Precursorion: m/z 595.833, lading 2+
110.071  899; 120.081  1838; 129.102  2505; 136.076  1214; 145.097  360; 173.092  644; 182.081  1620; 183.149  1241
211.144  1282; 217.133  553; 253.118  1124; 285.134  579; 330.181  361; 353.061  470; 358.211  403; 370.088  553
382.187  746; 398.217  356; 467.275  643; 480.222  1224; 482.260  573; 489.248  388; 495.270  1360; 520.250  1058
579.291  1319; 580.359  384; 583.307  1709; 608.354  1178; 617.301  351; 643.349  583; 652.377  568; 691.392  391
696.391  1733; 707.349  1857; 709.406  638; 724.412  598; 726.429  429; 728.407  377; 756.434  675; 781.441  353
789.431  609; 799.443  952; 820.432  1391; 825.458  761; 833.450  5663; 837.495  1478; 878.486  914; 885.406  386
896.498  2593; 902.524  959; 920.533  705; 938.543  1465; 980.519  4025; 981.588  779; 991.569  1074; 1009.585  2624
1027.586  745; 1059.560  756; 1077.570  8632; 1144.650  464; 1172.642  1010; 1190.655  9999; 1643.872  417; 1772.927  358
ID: LPFHITKTAY
Est. probability: 99%
Calculated mass: 1189.6495 Da
Bond coverage: 9 of 9
Order taken from the database: none
Peak labels:
182.081,y1
253.118,y2
482.260,y4
583.307,y5
696.391,y6
833.450,y7
980.519,y8
1077.570,y9
211.144,b2
358.211,b3
495.270,b4
608.354,b5
709.406,b6
837.495,b7
938.543,b8
1009.585,b9
1059.560,y9-H2O
691.392,b6-H2O
920.533,b8-H2O
991.569,b9-H2O
183.149,a2
467.275,a4
580.359,a5
981.588,a9
1190.655,p
145.097,internal TA-CO
173.092,internal TA
285.134,internal FH
382.187,internal PFH
398.217,internal FHI
724.412,internal PFHITK
110.071,H immonium
120.081,F immonium
136.076,Y immonium

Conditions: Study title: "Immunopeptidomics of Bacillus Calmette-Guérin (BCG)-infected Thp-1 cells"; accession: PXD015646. The sample: organism: Homo sapiens infected with Mycobacterium bovis BCG; strain: THP-1; material: macrophage-like cells (PMA-differentiated); treatment: infection with BCG-GFP; extract: HLA class I-bound peptides (W6/32 immunoprecipitation); fraction: pooled even HPLC fractions. Data were acquired on peptides that had not been treated with a protease. Mass spectrometer used: Orbitrap Fusion Lumos.